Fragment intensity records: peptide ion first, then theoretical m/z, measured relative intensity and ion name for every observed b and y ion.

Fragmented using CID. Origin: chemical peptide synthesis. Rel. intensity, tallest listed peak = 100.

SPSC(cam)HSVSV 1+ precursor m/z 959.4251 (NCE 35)
[
1) 528.2776:10 = y5
2) 569.2137:16 = b5
3) 656.2457:23 = b6
4) 688.3083:19 = y6
5) 755.3141:100 = b7
6) 775.3403:18 = y7
7) 842.3461:40 = b8
8) 872.3931:4 = y8
]

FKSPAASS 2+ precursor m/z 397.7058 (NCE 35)
[
1) 193.0819:40 = y2
2) 230.6314:9 = b4 2+
3) 264.1190:7 = y3
4) 266.1499:4 = b5 2+
5) 276.1707:98 = b2
6) 301.6685:16 = b6 2+
7) 324.1716:11 = y7 2+
8) 335.1561:4 = y4
9) 345.1845:93 = b7 2+
10) 363.2027:9 = b3
11) 432.2089:9 = y5
12) 519.2409:100 = y6
13) 531.2925:16 = b5
14) 602.3297:76 = b6
15) 647.3359:11 = y7
16) 689.3617:58 = b7
]

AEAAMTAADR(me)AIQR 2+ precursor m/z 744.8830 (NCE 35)
[
1) 272.1241:8 = b3
2) 303.1775:3 = y2
3) 343.1612:5 = b4
4) 416.2616:4 = y3
5) 457.7620:4 = y8 2+
6) 474.2017:4 = b5
7) 487.2987:13 = y4
8) 501.7373:22 = b10 2+
9) 508.2858:3 = y9 2+
10) 537.2559:2 = b11 2+
11) 573.8060:5 = y10 2+
12) 575.2494:3 = b6
13) 593.7979:1 = b12 2+
14) 609.3246:6 = y11 2+
15) 644.8431:100 = y12 2+
16) 646.2865:8 = b7
17) 657.4155:57 = y5
18) 709.3644:10 = y13 2+
19) 717.3236:53 = b8
20) 772.4424:2 = y6
21) 832.3505:17 = b9
22) 843.4796:2 = y7
23) 914.5167:2 = y8
24) 1002.4673:4 = b10
25) 1015.5643:4 = y9
26) 1073.5044:5 = b11
27) 1186.5885:13 = b12
28) 1314.6471:28 = b13
]

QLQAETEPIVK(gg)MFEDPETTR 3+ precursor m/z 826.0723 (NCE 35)
[
1) 242.1499:3 = b2
2) 276.1666:3 = y2
3) 302.1585:3 = y5 2+
4) 359.6719:1 = y6 2+
5) 370.2085:4 = b3
6) 377.2143:6 = y3
7) 424.1932:17 = y7 2+
8) 441.2456:3 = b4
9) 506.2569:2 = y4
10) 563.2477:4 = y9 2+
11) 570.2882:4 = b5
12) 603.3097:78 = y5
13) 671.3359:5 = b6
14) 676.3644:9 = b11 2+
15) 684.3167:44 = y10 2+
16) 718.3366:46 = y6
17) 733.8508:36 = y11 2+
18) 741.8847:3 = b12 2+
19) 790.3929:8 = y12 2+
20) 800.3785:15 = b7
21) 815.4189:5 = b13 2+
22) 838.9193:42 = y13 2+
23) 847.3792:32 = y7
24) 879.9402:6 = b14 2+
25) 897.4312:7 = b8
26) 903.4406:29 = y14 2+
27) 937.4537:11 = b15 2+
28) 953.9644:100 = y15 2+
29) 985.9800:5 = b16 2+
30) 994.4476:34 = y8
31) 1010.5153:6 = b9
32) 1018.4857:31 = y16 2+
33) 1050.5013:5 = b17 2+
34) 1054.0043:17 = y17 2+
35) 1101.0251:4 = b18 2+
36) 1109.5837:25 = b10
37) 1118.0336:49 = y18 2+
38) 1125.4882:34 = y9
39) 1151.5491:1 = b19 2+
40) 1367.6260:2 = y10
41) 1466.6945:1 = y11
]

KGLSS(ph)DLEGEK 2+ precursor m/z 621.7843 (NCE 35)
[
1) 186.1237:4 = b2
2) 276.1554:7 = y2
3) 277.1227:2 = b5 2+
4) 288.1554:2 = y5 2+
5) 299.2078:11 = b3
6) 333.1768:94 = y3
7) 334.6362:11 = b6 2+
8) 386.2398:6 = b4
9) 391.1782:1 = b7 2+
10) 455.6995:10 = b8 2+
11) 462.2195:23 = y4
12) 472.6841:8 = y8 2+
13) 484.2102:7 = b9 2+
14) 529.2261:2 = y9 2+
15) 548.7316:3 = b10 2+
16) 553.2382:5 = b5
17) 557.7368:11 = y10 2+
18) 575.3035:100 = y5
19) 668.2651:47 = b6
20) 690.3304:16 = y6
21) 781.3492:18 = b7
22) 910.3918:46 = b8
23) 944.3608:19 = y8
24) 967.4132:7 = b9
25) 1057.4449:5 = y9
26) 1096.4558:34 = b10
27) 1114.4664:59 = y10
]

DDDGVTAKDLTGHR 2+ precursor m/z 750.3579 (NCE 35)
[
1) 231.0612:2 = b2
2) 312.1779:3 = y2
3) 346.0881:2 = b3
4) 369.1993:8 = y3
5) 403.1096:9 = b4
6) 413.7301:2 = y7 2+
7) 449.2487:2 = y8 2+
8) 459.1960:6 = b9 2+
9) 470.2470:12 = y4
10) 499.7725:18 = y9 2+
11) 502.1780:6 = b5
12) 515.7380:2 = b10 2+
13) 549.3067:5 = y10 2+
14) 566.2618:4 = b11 2+
15) 577.8174:100 = y11 2+
16) 583.3311:37 = y5
17) 594.7726:5 = b12 2+
18) 603.2256:7 = b6
19) 635.3309:84 = y12 2+
20) 663.3021:5 = b13 2+
21) 674.2628:6 = b7
22) 692.8444:69 = y13 2+
23) 698.3580:48 = y6
24) 802.3577:3 = b8
25) 826.4530:38 = y7
26) 897.4901:25 = y8
27) 917.3847:25 = b9
28) 998.5378:60 = y9
29) 1030.4688:5 = b10
30) 1097.6062:3 = y10
31) 1131.5165:3 = b11
32) 1154.6277:1 = y11
33) 1188.5378:2 = b12
34) 1325.5968:14 = b13
]

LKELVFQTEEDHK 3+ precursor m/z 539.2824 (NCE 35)
[
1) 242.1863:14 = b2
2) 284.1717:10 = y2
3) 329.1456:2 = y5 2+
4) 365.7285:2 = b6 2+
5) 371.2289:7 = b3
6) 379.6694:6 = y6 2+
7) 399.1987:7 = y3
8) 429.7578:5 = b7 2+
9) 443.6987:3 = y7 2+
10) 480.2816:4 = b8 2+
11) 484.3130:6 = b4
12) 517.2329:29 = y8 2+
13) 528.2413:26 = y4
14) 566.7671:18 = y9 2+
15) 583.3813:18 = b5
16) 623.3091:18 = y10 2+
17) 657.2839:20 = y5
18) 666.8377:7 = b11 2+
19) 687.8304:100 = y11 2+
20) 730.4498:10 = b6
21) 735.3672:9 = b12 2+
22) 751.8779:23 = y12 2+
23) 758.3315:36 = y6
24) 858.5084:6 = b7
25) 886.3901:5 = y7
26) 959.5560:2 = b8
27) 1033.4585:7 = y8
28) 1132.5270:1 = y9
]

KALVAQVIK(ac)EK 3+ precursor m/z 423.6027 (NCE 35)
[
1) 147.1128:1 = y1
2) 200.1394:7 = b2
3) 223.6341:1 = y3 2+
4) 242.1681:5 = b5 2+
5) 276.1554:7 = y2
6) 280.1761:40 = y4 2+
7) 306.1974:51 = b6 2+
8) 313.2234:3 = b3
9) 329.7103:29 = y5 2+
10) 355.7316:60 = b7 2+
11) 393.7396:13 = y6 2+
12) 412.2918:57 = b4
13) 429.2582:2 = y7 2+
14) 446.2609:49 = y3
15) 478.7924:2 = y8 2+
16) 483.3289:28 = b5
17) 497.3264:10 = b9 2+
18) 559.3450:100 = y4
19) 561.8477:6 = b10 2+
20) 570.8530:2 = y10 2+
21) 611.3875:63 = b6
22) 658.4134:56 = y5
23) 710.4559:29 = b7
24) 786.4720:1 = y6
]